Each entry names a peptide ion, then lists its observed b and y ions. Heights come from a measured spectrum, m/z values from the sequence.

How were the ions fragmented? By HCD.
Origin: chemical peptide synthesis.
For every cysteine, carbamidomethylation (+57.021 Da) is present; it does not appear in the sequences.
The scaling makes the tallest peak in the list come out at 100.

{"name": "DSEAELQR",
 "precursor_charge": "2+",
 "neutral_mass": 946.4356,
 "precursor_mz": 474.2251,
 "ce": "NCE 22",
 "peaks": {"175.119": [14, "y1"],"203.066": [33, "b2"],"273.156": [1, "y4(2+)"],"303.178": [21, "y2"],"308.674": [2, "y5(2+)"],"332.109": [22, "b3"],"373.196": [11, "y6(2+)"],"403.146": [15, "b4"],"416.262": [36, "y3"],"416.712": [9, "y7(2+)"],"532.189": [9, "b5"],"545.304": [52, "y4"],"616.341": [100, "y5"],"645.273": [5, "b6"],"745.384": [47, "y6"],"773.331": [2, "b7"],"832.416": [1, "y7"]}}

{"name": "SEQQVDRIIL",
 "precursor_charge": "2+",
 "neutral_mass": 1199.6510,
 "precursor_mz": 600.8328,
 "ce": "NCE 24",
 "peaks": {"132.102": [10, "y1"],"217.082": [14, "b2"],"245.186": [34, "y2"],"345.140": [10, "b3"],"422.201": [24, "b7(2+)"],"473.199": [7, "b4"],"478.743": [59, "b8(2+)"],"492.795": [20, "y8(2+)"],"514.371": [5, "y4"],"535.285": [36, "b9(2+)"],"557.317": [2, "y9(2+)"],"572.267": [8, "b5"],"629.398": [26, "y5"],"728.466": [23, "y6"],"843.396": [24, "b7"],"856.525": [27, "y7"],"956.480": [100, "b8"],"984.584": [13, "y8"],"1069.564": [15, "b9"]}}

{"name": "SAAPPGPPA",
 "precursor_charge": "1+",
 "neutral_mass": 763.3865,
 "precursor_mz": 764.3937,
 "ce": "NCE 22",
 "peaks": {"284.160": [15, "y3"],"327.166": [2, "b4"],"424.219": [1, "b5"],"438.235": [5, "y5"],"481.241": [4, "b6"],"535.287": [100, "y6"],"578.293": [3, "b7"],"606.325": [11, "y7"],"675.346": [1, "b8"]}}

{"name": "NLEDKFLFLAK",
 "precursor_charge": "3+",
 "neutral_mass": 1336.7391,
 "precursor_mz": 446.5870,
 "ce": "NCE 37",
 "peaks": {"147.113": [62, "y1"],"218.150": [100, "y2"],"228.134": [13, "b2"],"239.655": [4, "y4(2+)"],"296.197": [1, "y5(2+)"],"331.234": [52, "y3"],"357.177": [4, "b3"],"433.779": [4, "y7(2+)"],"472.204": [1, "b4"],"478.302": [68, "y4"],"491.292": [5, "y8(2+)"],"555.813": [1, "y9(2+)"],"591.386": [30, "y5"],"738.455": [24, "y6"],"747.367": [5, "b6"],"866.550": [2, "y7"],"981.577": [2, "y8"]}}